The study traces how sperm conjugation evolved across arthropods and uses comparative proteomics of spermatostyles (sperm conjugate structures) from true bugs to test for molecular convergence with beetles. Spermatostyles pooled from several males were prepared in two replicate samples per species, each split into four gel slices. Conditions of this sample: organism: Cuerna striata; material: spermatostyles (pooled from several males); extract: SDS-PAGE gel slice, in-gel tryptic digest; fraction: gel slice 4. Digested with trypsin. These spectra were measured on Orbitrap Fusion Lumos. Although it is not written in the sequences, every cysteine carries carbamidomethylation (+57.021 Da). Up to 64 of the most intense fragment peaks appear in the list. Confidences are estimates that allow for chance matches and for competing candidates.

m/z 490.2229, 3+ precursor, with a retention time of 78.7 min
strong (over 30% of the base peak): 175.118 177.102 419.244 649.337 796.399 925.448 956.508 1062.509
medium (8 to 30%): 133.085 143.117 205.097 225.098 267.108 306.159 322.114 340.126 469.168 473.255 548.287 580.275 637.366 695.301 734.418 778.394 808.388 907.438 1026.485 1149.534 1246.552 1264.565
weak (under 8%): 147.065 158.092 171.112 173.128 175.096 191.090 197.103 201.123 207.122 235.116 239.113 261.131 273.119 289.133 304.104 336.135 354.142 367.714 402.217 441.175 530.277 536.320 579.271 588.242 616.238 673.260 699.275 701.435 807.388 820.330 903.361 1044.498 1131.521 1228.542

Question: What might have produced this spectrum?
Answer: GFDSHEFTELMR
Confidence in the match: 0.99

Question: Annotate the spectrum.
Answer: y1-NH3 158.092; y1 175.118; a2 177.102; int. SH-CO 197.103; b2 205.097; int. SH 225.098; int. HE-CO 239.113; int. HE 267.108; y2-NH3 289.133; y2 306.159; int. DSH-H2O 322.114; int. DSH 340.126; int. SHE 354.142; y3-NH3 402.217; y3 419.244; int. DSHE 469.168; y4-H2O 530.277; y4 548.287; y5 649.337; b6 673.260; y6-H2O 778.394; y6 796.399; b7 820.330; b8-H2O 903.361; y7-H2O 907.438; y7 925.448; y8-H2O 1044.498; y8 1062.509; y9-H2O 1131.521; y9 1149.534; y10-H2O 1246.552; y10 1264.565

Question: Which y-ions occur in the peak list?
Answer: y1, y2, y3, y4, y5, y6, y7, y8, y9 and y10.

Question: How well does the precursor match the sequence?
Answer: By calculation the m/z is 490.2224, which means an error of +1.1 ppm.